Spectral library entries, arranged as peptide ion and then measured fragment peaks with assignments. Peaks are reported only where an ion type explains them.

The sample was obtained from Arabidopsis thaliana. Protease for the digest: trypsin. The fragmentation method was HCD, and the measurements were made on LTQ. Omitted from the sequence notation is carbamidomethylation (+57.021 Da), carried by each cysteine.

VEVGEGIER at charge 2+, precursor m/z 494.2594
102.055	22	E immonium
175.119	61	y1
201.123	100	a2
229.118	59	b2
310.176	53	b3-H2O
474.269	16	y4
660.331	46	y6
Reliability: probable

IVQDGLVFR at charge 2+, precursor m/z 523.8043
101.071	26	Q immonium
120.081	64	F immonium
175.119	100	y1
185.165	86	a2
213.159	25	b2
322.186	17	y2
408.722	22	y7-H2O 2+
591.364	31	y5
706.390	29	y6
834.446	63	y7
Reliability: secure

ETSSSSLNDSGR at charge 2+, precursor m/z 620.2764
102.055	25	a1
175.119	75	y1
203.102	80	a2
213.086	66	b2-H2O
231.095	38	b2
300.119	33	b3-H2O
319.171	70	y3
434.198	34	y4
548.241	98	y5
661.325	62	y6
748.357	100	y7
835.389	84	y8
922.420	48	y9
1009.454	80	y10
Reliability: secure